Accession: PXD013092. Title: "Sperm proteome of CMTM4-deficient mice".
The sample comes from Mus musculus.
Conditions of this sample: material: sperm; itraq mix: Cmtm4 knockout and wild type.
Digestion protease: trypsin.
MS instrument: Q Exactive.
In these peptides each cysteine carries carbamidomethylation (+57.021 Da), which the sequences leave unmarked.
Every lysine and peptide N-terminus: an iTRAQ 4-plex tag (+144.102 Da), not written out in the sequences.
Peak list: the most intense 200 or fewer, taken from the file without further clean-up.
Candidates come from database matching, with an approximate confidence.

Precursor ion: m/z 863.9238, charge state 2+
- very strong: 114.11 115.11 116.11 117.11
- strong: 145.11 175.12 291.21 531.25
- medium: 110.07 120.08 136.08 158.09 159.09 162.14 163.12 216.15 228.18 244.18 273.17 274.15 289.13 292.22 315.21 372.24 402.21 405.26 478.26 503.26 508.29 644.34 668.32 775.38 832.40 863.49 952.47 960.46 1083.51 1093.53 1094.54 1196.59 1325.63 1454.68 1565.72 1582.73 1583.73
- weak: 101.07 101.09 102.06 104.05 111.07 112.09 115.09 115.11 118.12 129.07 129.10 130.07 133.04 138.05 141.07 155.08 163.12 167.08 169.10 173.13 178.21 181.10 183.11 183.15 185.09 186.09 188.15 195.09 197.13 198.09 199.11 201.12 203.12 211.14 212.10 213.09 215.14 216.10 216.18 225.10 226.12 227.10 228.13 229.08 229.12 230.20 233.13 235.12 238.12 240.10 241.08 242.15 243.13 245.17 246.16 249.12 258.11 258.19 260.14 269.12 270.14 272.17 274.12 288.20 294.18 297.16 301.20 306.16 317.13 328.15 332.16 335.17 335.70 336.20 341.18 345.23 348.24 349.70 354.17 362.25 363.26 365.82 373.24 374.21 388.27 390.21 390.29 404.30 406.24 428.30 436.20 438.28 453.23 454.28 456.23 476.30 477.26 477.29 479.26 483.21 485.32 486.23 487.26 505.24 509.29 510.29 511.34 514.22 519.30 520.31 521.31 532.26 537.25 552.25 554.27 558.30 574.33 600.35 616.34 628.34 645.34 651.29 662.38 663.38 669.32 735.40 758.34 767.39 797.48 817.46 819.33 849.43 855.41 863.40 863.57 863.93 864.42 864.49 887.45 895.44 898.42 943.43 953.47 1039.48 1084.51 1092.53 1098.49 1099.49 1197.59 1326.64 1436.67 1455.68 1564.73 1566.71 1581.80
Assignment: QEELMGQVNTFMR
P(correct): 0.99
Modified residues: only the fixed ones
Formula: C70[13C]3H119N20[15N]O23S2
Theoretical neutral mass: 1725.8300 Da
Cleavages seen: 12 of 12
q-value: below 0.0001
Protein match: Deoxyguanosine kinase, mitochondrial (Dguok, Q9QX60)
Location: 263-275
Taxon: Mus musculus
Measured neutral mass: 1725.833 Da
Order taken from the database: none
Peak assignments: 101.07 is immonium Q; 102.06 is immonium E; 104.05 is immonium M; 112.09 is immonium R-NH3; 114.11 is reporter; 115.11 is reporter; 115.11 is reporter; 116.11 is reporter; 117.11 is reporter; 118.12 is reporter isotope; 120.08 is immonium F; 145.11 is cleaved tag; 158.09 is y1-NH3; 175.12 is y1; 186.09 is int GQ; 198.09 is int NT-H2O; 215.14 is int EL-CO; 216.10 is int NT; 228.13 is int QV; 243.13 is int EL; 245.17 is a1; 249.12 is int TF; 273.17 is b1; 289.13 is y2-NH3; 306.16 is y2; 317.13 is int MGQ; 374.21 is a2; 402.21 is b2; 436.20 is y3-NH3; 453.23 is y3; 503.26 is a3; 514.22 is b3-NH3; 531.25 is b3; 532.26 is b3 isotope; 537.25 is y4-NH3; 554.27 is y4; 616.34 is a4; 644.34 is b4; 645.34 is b4 isotope; 651.29 is y5-NH3; 668.32 is y5; 669.32 is y5 isotope; 758.34 is b5-NH3; 767.39 is y6; 775.38 is b5; 832.40 is b6; 855.41 is prec-NH3++; 863.93 is prec++; 895.44 is y7; 943.43 is b7-NH3; 952.47 is y8; 953.47 is y8 isotope; 960.46 is b7; 1083.51 is y9; 1084.51 is y9 isotope; 1196.59 is y10; 1197.59 is y10 isotope; 1325.63 is y11; 1326.64 is y11 isotope; 1436.67 is y12-H2O; 1454.68 is y12; 1455.68 is y12 isotope